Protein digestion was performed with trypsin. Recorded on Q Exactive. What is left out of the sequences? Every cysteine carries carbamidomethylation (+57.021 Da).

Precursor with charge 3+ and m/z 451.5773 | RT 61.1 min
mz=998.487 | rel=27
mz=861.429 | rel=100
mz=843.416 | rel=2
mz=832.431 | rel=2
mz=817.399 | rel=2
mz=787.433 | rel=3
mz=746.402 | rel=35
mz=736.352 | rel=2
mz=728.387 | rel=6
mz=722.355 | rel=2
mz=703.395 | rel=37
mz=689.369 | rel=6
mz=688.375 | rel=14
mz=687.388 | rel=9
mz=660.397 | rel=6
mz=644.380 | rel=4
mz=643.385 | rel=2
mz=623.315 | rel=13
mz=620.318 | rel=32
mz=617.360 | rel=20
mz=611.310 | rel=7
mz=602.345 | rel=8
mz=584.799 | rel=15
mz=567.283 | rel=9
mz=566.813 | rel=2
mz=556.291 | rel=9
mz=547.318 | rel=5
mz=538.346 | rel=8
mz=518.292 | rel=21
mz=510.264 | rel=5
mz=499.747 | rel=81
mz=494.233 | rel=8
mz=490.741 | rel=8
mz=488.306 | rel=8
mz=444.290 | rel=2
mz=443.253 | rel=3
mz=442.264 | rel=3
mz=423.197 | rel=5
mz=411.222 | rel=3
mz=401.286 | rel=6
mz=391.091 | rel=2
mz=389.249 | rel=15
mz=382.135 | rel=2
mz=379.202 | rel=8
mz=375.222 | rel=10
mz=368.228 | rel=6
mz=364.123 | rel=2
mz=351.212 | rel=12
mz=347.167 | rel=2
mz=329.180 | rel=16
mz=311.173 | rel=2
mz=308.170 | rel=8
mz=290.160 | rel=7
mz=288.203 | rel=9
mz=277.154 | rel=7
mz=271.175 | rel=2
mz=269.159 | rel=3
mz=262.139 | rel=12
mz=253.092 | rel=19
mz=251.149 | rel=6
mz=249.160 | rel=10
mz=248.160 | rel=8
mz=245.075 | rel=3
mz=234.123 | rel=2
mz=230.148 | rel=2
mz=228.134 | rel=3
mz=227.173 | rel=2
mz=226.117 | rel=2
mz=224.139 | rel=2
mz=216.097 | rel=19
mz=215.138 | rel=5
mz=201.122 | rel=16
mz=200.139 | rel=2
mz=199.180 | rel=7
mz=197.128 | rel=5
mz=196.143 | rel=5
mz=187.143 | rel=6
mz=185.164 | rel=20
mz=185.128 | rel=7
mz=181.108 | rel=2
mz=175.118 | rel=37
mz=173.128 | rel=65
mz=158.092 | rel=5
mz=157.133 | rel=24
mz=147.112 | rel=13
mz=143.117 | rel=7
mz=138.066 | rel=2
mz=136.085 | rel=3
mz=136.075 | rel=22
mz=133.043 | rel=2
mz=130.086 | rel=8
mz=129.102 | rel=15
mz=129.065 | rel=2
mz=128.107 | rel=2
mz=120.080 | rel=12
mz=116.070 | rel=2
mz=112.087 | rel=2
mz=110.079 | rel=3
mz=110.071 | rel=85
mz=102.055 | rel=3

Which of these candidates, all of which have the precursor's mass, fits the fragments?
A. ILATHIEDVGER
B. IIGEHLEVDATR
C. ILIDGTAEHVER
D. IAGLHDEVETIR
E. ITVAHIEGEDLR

Which one? D, IAGLHDEVETIR.

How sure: 99%
Annotation:
m/z 102.055: E immonium
m/z 110.071: H immonium
m/z 112.087: R-NH3 immonium
m/z 129.065: int. AG
m/z 157.133: a2
m/z 158.092: y1-NH3
m/z 175.118: y1
m/z 185.128: b2
m/z 187.143: int. TI-CO
m/z 197.128: int. TI-H2O
m/z 215.138: int. TI
m/z 224.139: b3-H2O
m/z 245.075: int. DE
m/z 251.149: int. LH
m/z 253.092: int. HD
m/z 271.175: y2-NH3
m/z 288.203: y2
m/z 308.170: int. GLH
m/z 364.123: int. HDE-H2O
m/z 382.135: int. HDE
m/z 389.249: y3
m/z 423.197: int. GLHD
m/z 490.741: y8-H2O 2+
m/z 499.747: y8 2+
m/z 518.292: y4
m/z 556.291: y9 2+
m/z 584.799: y10 2+
m/z 611.310: y11-H2O 2+
m/z 617.360: y5
m/z 620.318: y11 2+
m/z 728.387: y6-H2O
m/z 746.402: y6
m/z 843.416: y7-H2O
m/z 861.429: y7
m/z 998.487: y8